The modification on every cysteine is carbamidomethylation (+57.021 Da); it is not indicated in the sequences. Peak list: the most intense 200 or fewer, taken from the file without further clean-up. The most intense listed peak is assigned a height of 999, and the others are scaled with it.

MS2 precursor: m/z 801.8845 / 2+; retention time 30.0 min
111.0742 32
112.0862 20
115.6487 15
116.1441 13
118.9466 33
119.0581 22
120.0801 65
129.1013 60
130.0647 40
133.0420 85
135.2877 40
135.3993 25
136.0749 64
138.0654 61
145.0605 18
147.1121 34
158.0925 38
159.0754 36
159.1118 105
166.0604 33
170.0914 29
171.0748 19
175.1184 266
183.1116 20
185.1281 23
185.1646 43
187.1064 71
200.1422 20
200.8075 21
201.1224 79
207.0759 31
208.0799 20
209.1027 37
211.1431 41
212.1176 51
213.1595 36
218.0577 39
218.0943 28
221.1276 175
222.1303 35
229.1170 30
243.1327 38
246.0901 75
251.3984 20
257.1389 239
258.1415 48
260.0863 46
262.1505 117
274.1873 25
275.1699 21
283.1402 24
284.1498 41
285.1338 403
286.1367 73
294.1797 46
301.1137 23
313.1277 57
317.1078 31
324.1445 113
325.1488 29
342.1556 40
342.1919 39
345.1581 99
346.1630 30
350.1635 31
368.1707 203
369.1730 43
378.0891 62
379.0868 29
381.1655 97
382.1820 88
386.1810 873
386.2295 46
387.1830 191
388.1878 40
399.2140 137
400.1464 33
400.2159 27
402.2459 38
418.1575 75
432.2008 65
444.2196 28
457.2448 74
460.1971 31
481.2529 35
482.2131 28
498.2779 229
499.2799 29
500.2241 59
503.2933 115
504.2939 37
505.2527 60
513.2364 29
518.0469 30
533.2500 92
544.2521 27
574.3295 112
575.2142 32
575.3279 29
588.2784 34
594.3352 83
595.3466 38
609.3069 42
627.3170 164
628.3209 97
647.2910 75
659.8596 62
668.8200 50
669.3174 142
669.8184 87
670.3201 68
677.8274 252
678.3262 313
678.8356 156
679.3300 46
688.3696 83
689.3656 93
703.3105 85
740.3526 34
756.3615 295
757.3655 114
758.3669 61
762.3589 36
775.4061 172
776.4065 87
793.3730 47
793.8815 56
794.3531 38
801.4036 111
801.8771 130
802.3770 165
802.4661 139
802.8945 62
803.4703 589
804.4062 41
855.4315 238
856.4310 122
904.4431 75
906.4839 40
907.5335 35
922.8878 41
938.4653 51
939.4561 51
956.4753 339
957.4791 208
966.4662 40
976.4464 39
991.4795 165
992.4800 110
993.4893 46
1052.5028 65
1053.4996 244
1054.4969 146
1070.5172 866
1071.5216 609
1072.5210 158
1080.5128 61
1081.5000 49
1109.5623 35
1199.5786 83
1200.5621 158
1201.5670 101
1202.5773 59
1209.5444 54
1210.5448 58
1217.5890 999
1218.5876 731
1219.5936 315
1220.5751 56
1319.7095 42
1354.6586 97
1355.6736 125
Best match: TFHFNTVEEVHSR
How sure: confident, 99%
Elemental formula: C71H103N21O22; Precursor mass error: -2.6 ppm; Cleavages seen: 11 of 12; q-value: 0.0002; Measured neutral mass: 1601.754 Da; Order not shown by the fragments: T1-F2
Ion assignments: 175.1184: y1, 262.1505: y2, 399.2140: y3, 498.2779: y4, 627.3170: y5, 756.3615: y6, 855.4315: y7, 956.4753: y8, 1070.5172: y9, 1217.5890: y10, 1354.6586: y11, 677.8274: y11^2, 386.1810: b3, 533.2500: b4, 647.2910: b5, 976.4464: b8, 158.0925: y1-NH3, 382.1820: y3-NH3, 481.2529: y4-NH3, 938.4653: y8-H2O, 939.4561: y8-NH3, 1052.5028: y9-H2O, 1053.4996: y9-NH3, 1199.5786: y10-H2O, 1200.5621: y10-NH3, 668.8200: y11-H2O^2, 669.3174: y11-NH3^2, 368.1707: b3-H2O, 221.1276: a2, 505.2527: a4, 793.3730: p-NH3^2, 183.1116: internal TV-H2O, 201.1224: internal TV, 229.1170: internal VE, 257.1389: internal FH-CO, 285.1338: internal FH, 432.2008: internal FHF, 500.2241: internal HFNT, 112.0862: immonium R-NH3, 120.0801: immonium F, 222.1303: a2 13C, 258.1415: internal FH-CO 13C, 286.1367: internal FH 13C, 369.1730: b3-H2O 13C, 387.1830: b3 13C, 388.1878: b3 13C2, 400.2159: y3 13C, 499.2799: y4 13C, 628.3209: y5 13C, 669.8184: y11-NH3^2 13C, 670.3201: y11-NH3^2 13C2, 678.3262: y11^2 13C, 757.3655: y6 13C, 758.3669: y6 13C2, 793.8815: p-NH3^2 13C, 856.4310: y7 13C, 957.4791: y8 13C, 1054.4969: y9-NH3 13C, 1071.5216: y9 13C, 1072.5210: y9 13C2, 1201.5670: y10-NH3 13C, 1202.5773: y10-NH3 13C2, 1218.5876: y10 13C, 1219.5936: y10 13C2, 1355.6736: y11 13C

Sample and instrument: Origin (species): Homo sapiens. Salivary proteins methanol/chloroform precipitated, FASP trypsin digestion, C18 desalting; nanoLC C18 (60 min 6-40% acetonitrile gradient) on Q Exactive Orbitrap, top-10 data-dependent acquisition, positive mode. Conditions of this sample: material: saliva. Proteins were proteolysed with trypsin. Setup: Q Exactive, HCD.